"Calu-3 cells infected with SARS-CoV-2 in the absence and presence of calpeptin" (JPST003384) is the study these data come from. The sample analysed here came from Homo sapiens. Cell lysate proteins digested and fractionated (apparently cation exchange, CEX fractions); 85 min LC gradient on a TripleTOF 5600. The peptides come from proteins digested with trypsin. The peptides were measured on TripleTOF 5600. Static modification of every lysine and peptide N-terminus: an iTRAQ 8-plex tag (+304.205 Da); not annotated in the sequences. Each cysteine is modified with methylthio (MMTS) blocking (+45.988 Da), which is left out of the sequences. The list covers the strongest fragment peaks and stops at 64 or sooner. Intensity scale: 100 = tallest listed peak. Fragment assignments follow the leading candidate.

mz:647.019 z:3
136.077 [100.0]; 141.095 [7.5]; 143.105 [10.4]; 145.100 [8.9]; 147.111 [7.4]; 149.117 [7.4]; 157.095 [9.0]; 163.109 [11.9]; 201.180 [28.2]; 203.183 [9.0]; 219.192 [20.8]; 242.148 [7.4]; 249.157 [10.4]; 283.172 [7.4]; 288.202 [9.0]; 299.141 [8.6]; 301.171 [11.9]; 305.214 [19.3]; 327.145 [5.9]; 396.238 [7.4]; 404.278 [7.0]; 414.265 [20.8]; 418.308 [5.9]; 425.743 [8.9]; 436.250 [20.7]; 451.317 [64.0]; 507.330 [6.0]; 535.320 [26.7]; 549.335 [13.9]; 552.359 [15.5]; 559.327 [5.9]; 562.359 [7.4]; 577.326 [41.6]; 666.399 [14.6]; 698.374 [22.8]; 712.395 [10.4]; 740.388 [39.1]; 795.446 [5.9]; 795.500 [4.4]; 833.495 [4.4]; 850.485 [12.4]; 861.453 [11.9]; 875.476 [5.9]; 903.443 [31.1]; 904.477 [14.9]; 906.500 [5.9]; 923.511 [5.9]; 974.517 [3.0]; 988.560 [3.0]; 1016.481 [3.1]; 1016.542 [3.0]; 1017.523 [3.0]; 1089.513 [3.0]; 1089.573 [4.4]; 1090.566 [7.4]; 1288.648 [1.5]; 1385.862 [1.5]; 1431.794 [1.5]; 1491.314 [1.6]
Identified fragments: 451.317 y(1), 666.399 y(3), 850.485 y(5), 425.743 y(5)^2+, 436.250 b(1), 535.320 b(2), 698.374 b(3), 861.453 b(4), 974.517 b(5), 1089.573 b(6), 562.359 y(2)-NH3, 507.330 a(2), 136.077 imm. Y
Likeliest peptide: MVYYLDPSSQK
Certainty: near certain
Not ruled out: none
Molecular formula: C74[13C]14H139N19[15N]2O25S | Matched intensity: 39% | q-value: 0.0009 | Residues whose order the peaks leave open: P7-S8, S9-Q10